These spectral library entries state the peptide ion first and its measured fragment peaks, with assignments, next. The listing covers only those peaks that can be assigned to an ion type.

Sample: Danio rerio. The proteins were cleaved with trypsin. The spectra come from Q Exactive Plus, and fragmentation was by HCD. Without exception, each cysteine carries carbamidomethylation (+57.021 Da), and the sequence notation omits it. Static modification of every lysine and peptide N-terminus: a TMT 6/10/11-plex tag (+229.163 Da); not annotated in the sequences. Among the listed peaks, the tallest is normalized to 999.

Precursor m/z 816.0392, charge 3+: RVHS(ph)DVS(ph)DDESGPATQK
102.055 154 imm(E)
230.170 614 whole tag
311.702 266 b3^2
346.213 172 b4-H3PO4^2
376.275 571 y1
378.233 141 y5-H2O^2
386.270 155 b1
387.238 382 y5^2
403.726 683 b5-H3PO4^2
452.715 181 b5^2
504.333 485 y2
594.274 175 b8-H3PO4^2
605.380 613 y3
622.398 154 b3
651.784 294 b9-H3PO4^2
676.421 234 y4
716.309 152 b10-H3PO4^2
773.469 432 y5
783.379 999 p-H3PO4^3
830.489 447 y6
917.524 397 y7
1046.563 163 y8
1161.599 227 y9
Match confidence: 99%

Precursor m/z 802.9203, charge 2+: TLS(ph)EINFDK
102.057 21 imm(E)
120.082 103 imm(F)
230.170 260 whole tag
303.223 19 a1
331.218 84 b1
376.276 264 y1
416.307 17 a2
444.302 59 b2
491.303 31 y2
513.323 69 b3-H3PO4
638.372 31 y3
642.365 37 b4-H3PO4
752.414 52 y4
753.932 883 p-H3PO4^2
754.433 999 p-H3PO4^2 13C
793.914 20 p-H2O^2
794.417 28 p-H2O^2 13C
865.496 29 y5
869.492 22 b6-H3PO4
994.541 29 y6
1063.566 40 y7-H3PO4
1131.588 74 b8-H3PO4
1176.647 23 y8-H3PO4
Match confidence: 99%